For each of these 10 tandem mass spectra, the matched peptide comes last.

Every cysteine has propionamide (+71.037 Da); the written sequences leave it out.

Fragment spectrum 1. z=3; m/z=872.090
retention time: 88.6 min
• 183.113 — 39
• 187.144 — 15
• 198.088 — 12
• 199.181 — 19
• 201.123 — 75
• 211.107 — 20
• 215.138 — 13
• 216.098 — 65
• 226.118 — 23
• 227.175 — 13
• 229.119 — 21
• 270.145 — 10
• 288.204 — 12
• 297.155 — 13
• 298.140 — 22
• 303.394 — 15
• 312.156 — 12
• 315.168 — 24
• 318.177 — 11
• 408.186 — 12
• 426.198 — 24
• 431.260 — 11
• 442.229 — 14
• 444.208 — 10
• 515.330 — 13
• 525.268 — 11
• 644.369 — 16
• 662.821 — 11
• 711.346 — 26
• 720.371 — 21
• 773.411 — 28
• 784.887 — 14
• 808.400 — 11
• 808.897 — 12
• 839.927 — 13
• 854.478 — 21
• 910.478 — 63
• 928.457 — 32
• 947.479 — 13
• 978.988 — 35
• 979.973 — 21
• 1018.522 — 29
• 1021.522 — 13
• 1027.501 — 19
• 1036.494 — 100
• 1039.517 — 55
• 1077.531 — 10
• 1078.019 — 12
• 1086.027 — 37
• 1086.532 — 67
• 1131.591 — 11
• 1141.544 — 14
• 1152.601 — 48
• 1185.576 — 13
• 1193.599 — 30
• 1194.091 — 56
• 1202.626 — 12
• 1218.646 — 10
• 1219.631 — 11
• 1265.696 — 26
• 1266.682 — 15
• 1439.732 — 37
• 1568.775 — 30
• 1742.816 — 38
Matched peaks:
mz,ion
288.204,y2
515.330,y4
644.369,y5
773.411,y6
910.478,y7
1039.517,y8
1152.601,y9
1265.696,y10
1439.732,y11
720.371,y11++
1568.775,y12
784.887,y12++
1742.816,y13
928.457,y14++
978.988,y15++
1036.494,y16++
1086.027,y17++
229.119,b2
444.208,b4
1141.544,y18-NH3++
211.107,b2-H2O
298.140,b3-H2O
426.198,b4-H2O
525.268,b5-H2O
201.123,a2
187.144,TI-CO internal
198.088,SQ-H2O internal
199.181,LL-CO internal
215.138,TI internal
216.098,SQ internal
227.175,LL internal
297.155,VSQ-H2O internal
315.168,VSQ internal
1086.532,y17++ iso1
Likeliest peptide: EVSQVDTICECLLEHEEQVLR
ID confidence: 99%
Chemical formula: C109H180N30O40S2; Share of listed intensity explained: 67%; Cleavages seen: 16 of 20; Species: Homo sapiens; Precursor neutral mass: 2613.248 Da

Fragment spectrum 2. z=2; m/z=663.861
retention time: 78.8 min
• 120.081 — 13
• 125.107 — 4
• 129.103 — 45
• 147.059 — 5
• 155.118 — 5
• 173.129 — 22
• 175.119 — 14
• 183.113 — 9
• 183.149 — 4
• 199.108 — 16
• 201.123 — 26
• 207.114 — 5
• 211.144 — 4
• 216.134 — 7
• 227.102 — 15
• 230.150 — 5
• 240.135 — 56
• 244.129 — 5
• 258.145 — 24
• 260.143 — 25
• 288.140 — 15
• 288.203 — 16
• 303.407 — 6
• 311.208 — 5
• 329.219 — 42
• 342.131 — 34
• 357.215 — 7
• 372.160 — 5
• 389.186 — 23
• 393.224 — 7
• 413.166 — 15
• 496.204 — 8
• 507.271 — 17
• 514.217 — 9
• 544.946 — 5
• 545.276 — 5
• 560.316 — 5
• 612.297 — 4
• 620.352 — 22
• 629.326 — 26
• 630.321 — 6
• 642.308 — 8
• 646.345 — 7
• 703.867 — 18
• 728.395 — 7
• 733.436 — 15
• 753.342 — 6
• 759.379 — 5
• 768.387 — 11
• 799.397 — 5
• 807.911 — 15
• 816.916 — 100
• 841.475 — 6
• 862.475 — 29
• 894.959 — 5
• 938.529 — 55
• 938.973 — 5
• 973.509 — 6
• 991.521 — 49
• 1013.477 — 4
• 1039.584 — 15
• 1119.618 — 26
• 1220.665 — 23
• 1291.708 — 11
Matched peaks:
mz,ion
175.119,y1
288.203,y2
629.326,y5
728.395,y6
841.475,y7
938.529,y8
1039.584,y9
288.140,b2
389.186,b3
612.297,y5-NH3
147.059,a1
260.143,a2
342.131,PED internal
Likeliest peptide: CLTPLVPEDLR
ID confidence: 99%
Chemical formula: C58H99N15O18S; Share of listed intensity explained: 24%; Cleavages seen: 7 of 10; Species: Homo sapiens; Precursor neutral mass: 1325.707 Da

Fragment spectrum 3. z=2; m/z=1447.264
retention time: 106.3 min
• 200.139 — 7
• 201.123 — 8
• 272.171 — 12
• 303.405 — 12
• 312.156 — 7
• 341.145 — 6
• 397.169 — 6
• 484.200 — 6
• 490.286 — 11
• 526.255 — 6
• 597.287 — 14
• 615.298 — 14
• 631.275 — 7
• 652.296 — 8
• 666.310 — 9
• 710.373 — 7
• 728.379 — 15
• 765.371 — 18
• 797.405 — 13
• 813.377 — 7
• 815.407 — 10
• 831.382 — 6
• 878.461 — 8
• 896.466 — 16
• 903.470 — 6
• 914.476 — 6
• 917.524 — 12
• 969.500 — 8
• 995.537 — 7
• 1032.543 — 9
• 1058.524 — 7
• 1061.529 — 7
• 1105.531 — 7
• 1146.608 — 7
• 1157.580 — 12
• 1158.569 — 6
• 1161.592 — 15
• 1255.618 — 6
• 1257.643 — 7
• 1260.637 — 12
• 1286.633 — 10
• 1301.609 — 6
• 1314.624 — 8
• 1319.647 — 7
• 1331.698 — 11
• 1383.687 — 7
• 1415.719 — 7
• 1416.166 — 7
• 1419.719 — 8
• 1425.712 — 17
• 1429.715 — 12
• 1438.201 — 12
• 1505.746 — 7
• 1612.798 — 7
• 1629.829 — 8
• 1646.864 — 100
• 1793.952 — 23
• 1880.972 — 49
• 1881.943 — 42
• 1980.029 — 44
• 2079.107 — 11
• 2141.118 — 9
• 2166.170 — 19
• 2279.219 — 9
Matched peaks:
mz,ion
490.286,y4
917.524,y8
1032.543,y9
1161.592,y10
1331.698,y12
1646.864,y15
1793.952,y16
1880.972,y17
1980.029,y18
2079.107,y19
2166.170,y20
2279.219,y21
615.298,b6
728.379,b7
815.407,b8
914.476,b9
1415.719,b14
1629.829,y15-NH3
397.169,b4-H2O
484.200,b5-H2O
597.287,b6-H2O
710.373,b7-H2O
797.405,b8-H2O
896.466,b9-H2O
995.537,b10-H2O
201.123,a2
Likeliest peptide: EVDASLLSVVSFPAFAVEDSQLVELTK
ID confidence: 99%
Chemical formula: C131H209N29O44; Share of listed intensity explained: 56%; Cleavages seen: 13 of 26; Species: Homo sapiens; Precursor neutral mass: 2892.513 Da

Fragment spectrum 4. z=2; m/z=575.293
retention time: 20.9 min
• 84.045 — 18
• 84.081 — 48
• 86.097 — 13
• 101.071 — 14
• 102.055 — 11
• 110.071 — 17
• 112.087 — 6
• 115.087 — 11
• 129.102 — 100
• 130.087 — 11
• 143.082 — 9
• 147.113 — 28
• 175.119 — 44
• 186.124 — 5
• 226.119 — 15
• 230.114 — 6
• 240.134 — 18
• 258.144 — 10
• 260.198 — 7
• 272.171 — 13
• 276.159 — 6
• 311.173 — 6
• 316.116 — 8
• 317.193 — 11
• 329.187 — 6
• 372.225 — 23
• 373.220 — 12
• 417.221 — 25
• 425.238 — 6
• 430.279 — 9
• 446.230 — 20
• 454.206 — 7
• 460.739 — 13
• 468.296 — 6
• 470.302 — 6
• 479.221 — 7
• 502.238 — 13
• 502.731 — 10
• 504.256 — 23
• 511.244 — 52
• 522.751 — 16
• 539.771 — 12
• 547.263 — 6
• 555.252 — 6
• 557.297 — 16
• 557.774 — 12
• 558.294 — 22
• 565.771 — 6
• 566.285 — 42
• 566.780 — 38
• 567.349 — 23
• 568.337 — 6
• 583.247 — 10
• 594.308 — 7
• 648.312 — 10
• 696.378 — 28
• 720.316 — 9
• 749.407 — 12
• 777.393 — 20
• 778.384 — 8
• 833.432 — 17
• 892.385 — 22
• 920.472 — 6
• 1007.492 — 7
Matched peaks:
mz,ion
175.119,y1
317.193,y3
430.279,y4
696.378,y6
833.432,y7
417.221,y7++
920.472,y8
460.739,y8++
1007.492,y9
504.256,y9++
539.771,y10++
143.082,b2
230.114,b3
454.206,b5
583.247,b6
720.316,b7
115.087,a2
555.252,a6
566.285,precursor-H2O++
566.780,precursor-NH3++
84.045,Imm-E-H2O
86.097,Imm-L/I
102.055,Imm-E
110.071,Imm-H
112.087,Imm-R-NH3
Likeliest peptide: AASSHEHIAAR
ID confidence: 99%
Chemical formula: C47H76N18O16; Share of listed intensity explained: 38%; Cleavages seen: 9 of 10; Species: Homo sapiens; Precursor neutral mass: 1148.571 Da

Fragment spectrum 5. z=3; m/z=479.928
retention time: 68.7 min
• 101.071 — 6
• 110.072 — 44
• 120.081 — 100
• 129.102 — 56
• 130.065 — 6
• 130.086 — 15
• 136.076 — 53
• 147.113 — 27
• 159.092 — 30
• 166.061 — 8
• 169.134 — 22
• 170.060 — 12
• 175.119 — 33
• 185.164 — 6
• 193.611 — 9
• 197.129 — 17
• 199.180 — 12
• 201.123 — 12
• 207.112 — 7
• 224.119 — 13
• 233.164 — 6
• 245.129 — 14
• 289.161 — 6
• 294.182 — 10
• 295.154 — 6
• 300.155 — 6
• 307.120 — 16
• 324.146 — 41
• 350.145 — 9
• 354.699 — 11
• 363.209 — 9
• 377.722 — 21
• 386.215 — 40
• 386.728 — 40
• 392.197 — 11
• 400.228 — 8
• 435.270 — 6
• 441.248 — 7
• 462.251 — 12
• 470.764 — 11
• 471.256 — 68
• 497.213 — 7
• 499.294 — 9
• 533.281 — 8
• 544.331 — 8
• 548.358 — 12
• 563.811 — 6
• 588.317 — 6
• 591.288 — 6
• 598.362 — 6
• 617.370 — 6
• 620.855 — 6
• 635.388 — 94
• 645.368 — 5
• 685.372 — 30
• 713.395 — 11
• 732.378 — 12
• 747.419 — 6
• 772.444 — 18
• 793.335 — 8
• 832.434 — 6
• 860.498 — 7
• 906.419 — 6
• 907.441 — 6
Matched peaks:
mz,ion
147.113,y1
294.182,y2
441.248,y3
588.317,y4
685.372,y5
832.434,y6
591.288,y9++
129.102,b2++
130.086,y1-NH3
295.154,b5-NH3++
350.145,PDH internal
392.197,FPF internal
497.213,PDHF internal
110.072,Imm-H
120.081,Imm-F
Likeliest peptide: KKPDHFPFFFK
ID confidence: 99%
Chemical formula: C74H100N16O14; Share of listed intensity explained: 30%; Cleavages seen: 7 of 10; Species: Homo sapiens; Precursor neutral mass: 1436.762 Da

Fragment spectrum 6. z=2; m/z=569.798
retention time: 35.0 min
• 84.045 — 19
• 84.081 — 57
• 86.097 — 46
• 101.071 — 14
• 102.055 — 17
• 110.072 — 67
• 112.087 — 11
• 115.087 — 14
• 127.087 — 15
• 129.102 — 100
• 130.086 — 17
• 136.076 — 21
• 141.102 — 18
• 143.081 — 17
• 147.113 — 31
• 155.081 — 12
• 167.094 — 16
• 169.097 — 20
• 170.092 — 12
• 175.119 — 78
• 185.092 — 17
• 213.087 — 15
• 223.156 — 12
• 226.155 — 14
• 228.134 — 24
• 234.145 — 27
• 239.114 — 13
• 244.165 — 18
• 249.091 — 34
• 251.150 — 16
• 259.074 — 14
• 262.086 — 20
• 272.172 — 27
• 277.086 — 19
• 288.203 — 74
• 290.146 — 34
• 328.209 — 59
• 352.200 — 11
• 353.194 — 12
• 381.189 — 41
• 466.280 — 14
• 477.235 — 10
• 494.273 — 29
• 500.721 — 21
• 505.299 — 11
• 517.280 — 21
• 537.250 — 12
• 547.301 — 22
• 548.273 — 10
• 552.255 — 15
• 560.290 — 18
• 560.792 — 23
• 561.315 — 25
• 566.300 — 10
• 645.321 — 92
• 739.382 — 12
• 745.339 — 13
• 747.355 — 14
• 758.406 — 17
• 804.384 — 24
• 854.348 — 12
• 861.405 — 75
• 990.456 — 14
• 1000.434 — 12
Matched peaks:
mz,ion
147.113,y1
234.145,y2
477.235,y5
548.273,y6
645.321,y7
758.406,y8
143.081,b2
381.189,b4
494.273,b5
129.102,y1-H2O
130.086,y1-NH3
115.087,a2
353.194,a4
466.280,a5
560.792,precursor-H2O++
352.200,THI internal
84.081,Imm-K-NH3
86.097,Imm-L/I
110.072,Imm-H
Likeliest peptide: AATHIPAAGDSK
ID confidence: 99%
Chemical formula: C48H79N15O17; Share of listed intensity explained: 39%; Cleavages seen: 7 of 11; Species: Homo sapiens; Precursor neutral mass: 1137.581 Da

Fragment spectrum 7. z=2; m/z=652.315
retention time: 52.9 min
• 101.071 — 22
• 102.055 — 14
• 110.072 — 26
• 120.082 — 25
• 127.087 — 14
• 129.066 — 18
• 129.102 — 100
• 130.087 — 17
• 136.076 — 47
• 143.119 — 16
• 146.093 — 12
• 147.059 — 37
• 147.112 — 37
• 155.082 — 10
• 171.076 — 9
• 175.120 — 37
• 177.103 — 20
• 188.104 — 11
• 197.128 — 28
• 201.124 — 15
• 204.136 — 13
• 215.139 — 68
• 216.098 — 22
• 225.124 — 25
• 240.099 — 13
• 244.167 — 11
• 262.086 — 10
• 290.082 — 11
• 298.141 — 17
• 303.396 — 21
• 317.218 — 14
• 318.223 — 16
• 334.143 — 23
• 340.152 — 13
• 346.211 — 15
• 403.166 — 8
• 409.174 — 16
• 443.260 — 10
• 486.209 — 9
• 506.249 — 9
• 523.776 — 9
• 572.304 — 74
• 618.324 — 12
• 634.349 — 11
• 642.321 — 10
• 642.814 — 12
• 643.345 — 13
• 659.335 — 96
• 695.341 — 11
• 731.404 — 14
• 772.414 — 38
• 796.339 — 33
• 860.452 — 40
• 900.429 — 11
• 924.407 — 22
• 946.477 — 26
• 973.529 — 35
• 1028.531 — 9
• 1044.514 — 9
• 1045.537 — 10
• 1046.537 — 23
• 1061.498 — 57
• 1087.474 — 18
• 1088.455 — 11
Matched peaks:
mz,ion
147.112,y1
346.211,y3
572.304,y5
659.335,y6
772.414,y7
946.477,y8
1061.498,y9
129.102,y1-H2O
130.087,y1-NH3
642.321,y6-NH3
225.124,b2-H2O
340.152,b3-H2O
102.055,a1
215.139,a2
298.141,PEA internal
403.166,IDC internal
101.071,Imm-Q
Likeliest peptide: EIDCLSPEAQK
ID confidence: 99%
Chemical formula: C54H90N14O21S; Share of listed intensity explained: 44%; Cleavages seen: 7 of 10; Species: Homo sapiens; Precursor neutral mass: 1302.615 Da

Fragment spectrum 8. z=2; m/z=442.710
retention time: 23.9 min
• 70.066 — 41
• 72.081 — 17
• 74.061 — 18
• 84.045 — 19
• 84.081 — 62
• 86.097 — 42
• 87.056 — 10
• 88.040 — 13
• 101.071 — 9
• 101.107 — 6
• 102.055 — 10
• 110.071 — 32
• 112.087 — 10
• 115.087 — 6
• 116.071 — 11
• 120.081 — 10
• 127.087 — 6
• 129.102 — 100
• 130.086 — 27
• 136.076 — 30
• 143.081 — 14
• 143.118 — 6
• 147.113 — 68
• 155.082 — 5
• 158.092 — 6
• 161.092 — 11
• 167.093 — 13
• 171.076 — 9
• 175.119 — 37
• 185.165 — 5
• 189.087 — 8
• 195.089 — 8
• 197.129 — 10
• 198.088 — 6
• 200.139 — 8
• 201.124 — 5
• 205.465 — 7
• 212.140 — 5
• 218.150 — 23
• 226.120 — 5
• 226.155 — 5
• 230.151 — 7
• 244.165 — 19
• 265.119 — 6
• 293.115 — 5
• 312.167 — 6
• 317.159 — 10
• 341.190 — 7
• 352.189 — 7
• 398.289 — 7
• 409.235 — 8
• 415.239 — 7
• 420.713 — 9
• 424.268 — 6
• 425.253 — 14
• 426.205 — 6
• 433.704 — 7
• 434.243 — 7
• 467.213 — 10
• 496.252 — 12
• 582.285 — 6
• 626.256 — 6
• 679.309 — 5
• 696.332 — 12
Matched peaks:
mz,ion
147.113,y1
582.285,y5
696.332,y6
189.087,b2
129.102,y1-H2O
130.086,y1-NH3
679.309,y6-NH3
171.076,b2-H2O
161.092,a2
433.704,precursor-H2O++
74.061,Imm-T
84.081,Imm-K-NH3
87.056,Imm-N
101.107,Imm-K
120.081,Imm-F
Likeliest peptide: STNSNFSK
ID confidence: 90%
Chemical formula: C36H57N11O15; Share of listed intensity explained: 39%; Cleavages seen: 3 of 7; Species: Homo sapiens; Precursor neutral mass: 883.405 Da

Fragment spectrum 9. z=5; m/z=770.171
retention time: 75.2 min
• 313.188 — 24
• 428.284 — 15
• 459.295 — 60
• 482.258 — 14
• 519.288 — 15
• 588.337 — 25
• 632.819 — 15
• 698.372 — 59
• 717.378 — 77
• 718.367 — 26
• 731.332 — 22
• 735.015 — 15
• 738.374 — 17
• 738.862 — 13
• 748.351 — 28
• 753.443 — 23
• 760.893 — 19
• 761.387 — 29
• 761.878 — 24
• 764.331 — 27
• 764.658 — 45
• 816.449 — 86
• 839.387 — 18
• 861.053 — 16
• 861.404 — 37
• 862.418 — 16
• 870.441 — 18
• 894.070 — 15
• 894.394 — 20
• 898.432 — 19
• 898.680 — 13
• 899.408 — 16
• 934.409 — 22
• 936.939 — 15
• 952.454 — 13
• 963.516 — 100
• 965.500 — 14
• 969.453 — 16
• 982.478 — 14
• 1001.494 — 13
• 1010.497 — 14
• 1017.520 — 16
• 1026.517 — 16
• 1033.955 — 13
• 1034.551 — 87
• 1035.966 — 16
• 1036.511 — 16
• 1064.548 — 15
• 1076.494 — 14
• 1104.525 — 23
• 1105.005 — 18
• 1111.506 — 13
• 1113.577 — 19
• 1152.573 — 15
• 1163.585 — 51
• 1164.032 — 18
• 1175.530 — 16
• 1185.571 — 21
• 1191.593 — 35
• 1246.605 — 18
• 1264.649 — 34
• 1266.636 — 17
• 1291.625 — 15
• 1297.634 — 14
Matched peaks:
mz,ion
459.295,y4
588.337,y5
717.378,y6
816.449,y7
963.516,y8
482.258,y8++
1034.551,y9
1163.585,y10
1264.649,y11
632.819,y11++
761.387,y13++
1035.966,y18++
861.053,y22+++
1001.494,y26+++
748.351,b6
1152.573,b10
1266.636,b11
1017.520,y9-NH3
731.332,b6-NH3
982.478,b17-NH3++
313.188,PSK internal
Likeliest peptide: NGSFWRPPPLNPYLHGM(ox)SEEQETEAFVEEPSKK
ID confidence: 90%
Chemical formula: C172H252N44O55S; Share of listed intensity explained: 47%; Cleavages seen: 14 of 32; Species: Homo sapiens; Precursor neutral mass: 3845.819 Da

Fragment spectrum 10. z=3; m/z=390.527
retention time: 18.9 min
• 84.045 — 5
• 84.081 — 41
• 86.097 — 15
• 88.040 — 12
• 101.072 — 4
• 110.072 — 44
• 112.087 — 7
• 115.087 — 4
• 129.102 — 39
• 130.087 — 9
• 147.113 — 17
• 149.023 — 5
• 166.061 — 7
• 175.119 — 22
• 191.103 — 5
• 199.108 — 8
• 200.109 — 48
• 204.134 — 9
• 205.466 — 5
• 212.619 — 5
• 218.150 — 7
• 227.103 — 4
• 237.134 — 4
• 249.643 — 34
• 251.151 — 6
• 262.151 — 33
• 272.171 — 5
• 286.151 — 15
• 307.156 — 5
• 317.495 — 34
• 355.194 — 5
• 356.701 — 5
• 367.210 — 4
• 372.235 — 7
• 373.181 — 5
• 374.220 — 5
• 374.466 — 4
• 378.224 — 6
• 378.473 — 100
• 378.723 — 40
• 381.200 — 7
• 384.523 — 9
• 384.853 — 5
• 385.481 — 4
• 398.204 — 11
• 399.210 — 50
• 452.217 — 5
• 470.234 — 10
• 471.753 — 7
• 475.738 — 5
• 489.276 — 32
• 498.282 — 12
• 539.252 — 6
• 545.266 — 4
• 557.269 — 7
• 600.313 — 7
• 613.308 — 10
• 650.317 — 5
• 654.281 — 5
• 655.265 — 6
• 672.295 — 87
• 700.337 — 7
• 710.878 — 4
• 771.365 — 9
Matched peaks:
mz,ion
175.119,y1
262.151,y2
399.210,y3
200.109,y3++
498.282,y4
249.643,y4++
613.308,y5
307.156,y5++
700.337,y6
286.151,b2
470.234,b4
557.269,b5
672.295,b6
771.365,b7
381.200,y3-H2O
191.103,y3-H2O++
654.281,b6-H2O
655.265,b6-NH3
384.523,precursor-H2O+++
384.853,precursor-NH3+++
199.108,EP-CO internal
227.103,EP internal
237.134,VH internal
84.045,Imm-E-H2O
88.040,Imm-D
110.072,Imm-H
112.087,Imm-R-NH3
Likeliest peptide: REPSSDVHSR
ID confidence: 99%
Chemical formula: C46H76N18O18; Share of listed intensity explained: 49%; Cleavages seen: 7 of 9; Species: Homo sapiens; Precursor neutral mass: 1168.559 Da

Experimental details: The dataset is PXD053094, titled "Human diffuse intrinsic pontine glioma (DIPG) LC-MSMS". The sample was sourced from Homo sapiens. The study examines how H3.3K27M oncohistones drive CREB5/ID1 expression to sustain stem-like states in diffuse intrinsic pontine glioma cells, and how CREB5 cooperates with BRG1. Flag-tag immunoprecipitation coupled with mass spectrometry was used to identify interaction partners of a Flag-tagged bait, compared with an empty-vector control. Conditions of this sample: material: anti-Flag immunoprecipitate from whole-cell lysate; extract: Flag affinity pull-down, SDS-PAGE gel bands. Protein cleavage by trypsin. Acquisition details: instrument Q Exactive HF, fragmentation HCD.